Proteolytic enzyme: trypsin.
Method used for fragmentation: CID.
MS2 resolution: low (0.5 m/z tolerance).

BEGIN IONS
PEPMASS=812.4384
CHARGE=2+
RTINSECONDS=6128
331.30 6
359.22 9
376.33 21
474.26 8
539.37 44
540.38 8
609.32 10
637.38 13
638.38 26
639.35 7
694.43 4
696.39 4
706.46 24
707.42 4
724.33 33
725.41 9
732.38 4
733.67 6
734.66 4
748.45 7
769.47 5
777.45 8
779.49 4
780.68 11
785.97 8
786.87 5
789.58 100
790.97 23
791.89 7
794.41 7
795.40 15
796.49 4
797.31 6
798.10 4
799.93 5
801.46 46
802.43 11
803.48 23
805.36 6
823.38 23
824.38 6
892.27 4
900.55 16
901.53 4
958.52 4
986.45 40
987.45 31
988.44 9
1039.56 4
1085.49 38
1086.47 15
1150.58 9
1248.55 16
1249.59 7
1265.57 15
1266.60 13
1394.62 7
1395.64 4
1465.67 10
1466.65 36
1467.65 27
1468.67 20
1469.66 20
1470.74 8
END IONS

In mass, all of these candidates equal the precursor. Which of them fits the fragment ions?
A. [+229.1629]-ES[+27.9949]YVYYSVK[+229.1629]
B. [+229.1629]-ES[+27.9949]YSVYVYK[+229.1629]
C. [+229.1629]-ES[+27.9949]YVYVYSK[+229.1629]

Final answer: B, [+229.1629]-ES[+27.9949]YSVYVYK[+229.1629]. Matched b and y ions: 9 for A, 15 for B and 9 for C.

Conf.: probable
Marked peaks: 376.33 y(1), 539.37 y(2), 638.38 y(3), 801.46 y(4), 900.55 y(5), 1150.58 y(7), 1265.57 y(8), 359.22 b(1), 474.26 b(2), 637.38 b(3), 724.33 b(4), 823.38 b(5), 986.45 b(6), 1085.49 b(7), 1248.55 b(8), 805.36 b(5)-H2O, 331.30 a(1), 609.32 a(3), 696.39 a(4), 795.40 a(5), 958.52 a(6), 803.48 parent-H2O++, 540.38 y(2) iso1, 639.35 y(3) iso1, 725.41 b(4) iso1, 802.43 y(4) iso1, 824.38 b(5) iso1, 901.53 y(5) iso1, 1086.47 b(7) iso1, 1249.59 b(8) iso1, 1266.60 y(8) iso1